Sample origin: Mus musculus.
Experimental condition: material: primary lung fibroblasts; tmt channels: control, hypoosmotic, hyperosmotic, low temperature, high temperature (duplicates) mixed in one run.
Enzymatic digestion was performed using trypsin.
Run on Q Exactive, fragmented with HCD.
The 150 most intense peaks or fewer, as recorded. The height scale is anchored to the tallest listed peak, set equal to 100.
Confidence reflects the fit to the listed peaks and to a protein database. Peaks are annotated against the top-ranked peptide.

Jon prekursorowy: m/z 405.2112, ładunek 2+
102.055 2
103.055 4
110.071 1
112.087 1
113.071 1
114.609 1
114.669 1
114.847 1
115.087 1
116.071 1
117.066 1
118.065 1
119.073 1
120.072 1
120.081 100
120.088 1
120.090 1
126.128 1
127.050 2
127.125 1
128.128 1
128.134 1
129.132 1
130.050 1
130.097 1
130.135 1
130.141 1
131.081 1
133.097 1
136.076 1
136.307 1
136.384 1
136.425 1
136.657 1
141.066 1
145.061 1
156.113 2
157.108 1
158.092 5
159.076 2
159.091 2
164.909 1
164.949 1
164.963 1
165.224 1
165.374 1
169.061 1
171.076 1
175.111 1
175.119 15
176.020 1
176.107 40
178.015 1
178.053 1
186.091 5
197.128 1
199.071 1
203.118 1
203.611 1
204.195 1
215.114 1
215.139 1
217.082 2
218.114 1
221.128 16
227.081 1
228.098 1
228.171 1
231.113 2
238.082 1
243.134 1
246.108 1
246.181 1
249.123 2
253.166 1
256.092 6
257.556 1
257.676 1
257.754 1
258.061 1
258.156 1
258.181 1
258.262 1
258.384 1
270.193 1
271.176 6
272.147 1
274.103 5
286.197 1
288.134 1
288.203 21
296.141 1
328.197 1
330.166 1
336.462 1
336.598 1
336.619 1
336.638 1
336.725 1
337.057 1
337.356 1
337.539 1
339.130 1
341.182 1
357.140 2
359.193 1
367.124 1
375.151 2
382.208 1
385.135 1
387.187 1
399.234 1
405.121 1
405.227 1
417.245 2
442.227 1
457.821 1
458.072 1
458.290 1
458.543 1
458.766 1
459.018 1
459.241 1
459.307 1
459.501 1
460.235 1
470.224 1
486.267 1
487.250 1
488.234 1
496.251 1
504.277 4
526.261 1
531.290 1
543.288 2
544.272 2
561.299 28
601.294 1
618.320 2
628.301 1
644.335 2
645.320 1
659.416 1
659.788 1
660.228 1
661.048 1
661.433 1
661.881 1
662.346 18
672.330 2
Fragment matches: 175.119 is y1 | 243.134 is b2 | 330.166 is b3 | 488.234 is b5 | 157.108 is y1-H2O | 158.092 is y1-NH3 | 470.224 is b5-H2O | 102.055 is a1 | 215.139 is a2 | 228.098 is internal SSA-H2O | 246.108 is internal SSA | 359.193 is internal LSSA | 112.087 is imm(R-NH3) | 120.081 is imm(F) | 126.128 is tag reporter | 127.125 is tag reporter | 128.128 is tag reporter | 128.134 is tag reporter | 129.132 is tag reporter | 130.135 is tag reporter | 130.141 is tag reporter
Candidates, best first:
#1 [Acetyl]-SLSSAFR | 60%
#2 other | 40%
Measured neutral mass: 808.408 Da